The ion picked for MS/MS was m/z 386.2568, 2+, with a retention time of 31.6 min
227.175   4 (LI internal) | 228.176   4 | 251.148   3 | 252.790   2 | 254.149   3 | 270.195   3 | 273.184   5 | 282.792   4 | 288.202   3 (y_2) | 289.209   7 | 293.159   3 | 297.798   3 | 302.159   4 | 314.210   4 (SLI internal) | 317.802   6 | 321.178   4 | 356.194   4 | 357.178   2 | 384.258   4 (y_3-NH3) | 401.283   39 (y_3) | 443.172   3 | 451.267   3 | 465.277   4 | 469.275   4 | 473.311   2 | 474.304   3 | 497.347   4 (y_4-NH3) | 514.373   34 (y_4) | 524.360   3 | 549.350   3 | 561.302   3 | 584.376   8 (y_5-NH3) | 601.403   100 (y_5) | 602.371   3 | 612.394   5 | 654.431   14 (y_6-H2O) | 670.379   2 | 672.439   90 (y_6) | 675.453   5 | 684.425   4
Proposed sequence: VASLILR, probability 99%
Mods: none
Molecular formula: C35H66N10O9
Monoisotopic mass: 770.5014 Da
Precursor mass error: -3.1 ppm
Share of listed intensity explained: 75%
Backbone bonds with an ion: 5 of 6
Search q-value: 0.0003
Protein: Proline iminopeptidase (CCNA_01567, A0A0H3C8E6)
Taxon: Caulobacter vibrioides
Precursor neutral mass: 770.499 Da
Residues whose order the peaks leave open: L6-R7

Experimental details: In terms of species, the sample is from Caulobacter vibrioides NA1000. Recorded for this sample: strain: NA1000; material: whole cells. Digestion protease: trypsin. For these measurements the instrument was timsTOF Pro.